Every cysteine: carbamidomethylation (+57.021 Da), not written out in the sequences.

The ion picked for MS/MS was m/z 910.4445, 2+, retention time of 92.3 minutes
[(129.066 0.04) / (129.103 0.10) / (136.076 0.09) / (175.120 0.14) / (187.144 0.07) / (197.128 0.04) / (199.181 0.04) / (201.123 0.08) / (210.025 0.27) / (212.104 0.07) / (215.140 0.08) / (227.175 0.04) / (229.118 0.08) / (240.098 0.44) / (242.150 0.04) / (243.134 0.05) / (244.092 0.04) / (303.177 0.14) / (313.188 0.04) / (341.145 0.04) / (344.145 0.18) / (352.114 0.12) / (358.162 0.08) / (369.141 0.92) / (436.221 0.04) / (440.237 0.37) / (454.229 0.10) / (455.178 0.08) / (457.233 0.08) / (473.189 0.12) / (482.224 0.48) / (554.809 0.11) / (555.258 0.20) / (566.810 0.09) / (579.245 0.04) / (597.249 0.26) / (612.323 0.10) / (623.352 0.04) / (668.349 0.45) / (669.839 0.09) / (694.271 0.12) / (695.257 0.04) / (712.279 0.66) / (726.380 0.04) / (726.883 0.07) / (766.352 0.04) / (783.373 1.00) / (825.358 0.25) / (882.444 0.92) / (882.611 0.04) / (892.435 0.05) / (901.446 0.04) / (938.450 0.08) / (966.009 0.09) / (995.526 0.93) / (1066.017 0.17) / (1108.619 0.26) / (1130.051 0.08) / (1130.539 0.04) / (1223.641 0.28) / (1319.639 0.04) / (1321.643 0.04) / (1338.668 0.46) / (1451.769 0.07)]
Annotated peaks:
m/z 175.12: y1 +R
m/z 303.18: y2 +Q
m/z 440.24: y3 +H
m/z 555.26: y4 +D
m/z 668.35: y5 +L
m/z 783.37: y6 +D
m/z 882.44: y7 +V
m/z 995.53: y8 +L
m/z 1108.62: y9 +L
m/z 554.81: y9 2+
m/z 1223.64: y10 +D
m/z 612.32: y10 2+
m/z 1338.67: y11 +D
m/z 669.84: y11 2+
m/z 726.38: y12 2+ +L
m/z 240.10: b2 +(pyro)-QQ
m/z 369.14: b3 +E
m/z 482.22: b4 +L
m/z 597.25: b5 +D
m/z 712.28: b6 +D
m/z 825.36: b7 +L
m/z 938.45: b8 +L
m/z 766.35: y6-NH3
m/z 1321.64: y11-NH3
m/z 352.11: b3-NH3
m/z 579.25: b5-H2O
m/z 694.27: b6-H2O
m/z 695.26: b6-NH3
m/z 212.10: a2
m/z 341.15: a3
m/z 454.23: a4
m/z 901.45: prec-H2O 2+
m/z 199.18: int(LL-CO)
m/z 201.12: int(LD-CO)
m/z 215.14: int(EL-CO)
m/z 227.18: int(LL)
m/z 229.12: int(LD)
m/z 243.13: int(EL)
m/z 344.15: int(LDD)
m/z 358.16: int(ELD)
m/z 457.23: int(LDDL)
m/z 473.19: int(ELDD)
m/z 726.88: y12 2+ iso1
ID: (pyro)-QQELDDLLVDLDHQR [99%]
Modified residues: cyclisation to pyroglutamate on the N-terminus; Elemental formula: C77H122N22O29; Monoisotopic mass: 1818.8748 Da; Backbone bonds with an ion: 13 of 14; Protein match: Myosin-9 (MYH9, P35579); Observed mass: 1818.874 Da; Stretches of unproven order: Q1-Q2

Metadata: Biological source: Homo sapiens. Fragmented using HCD.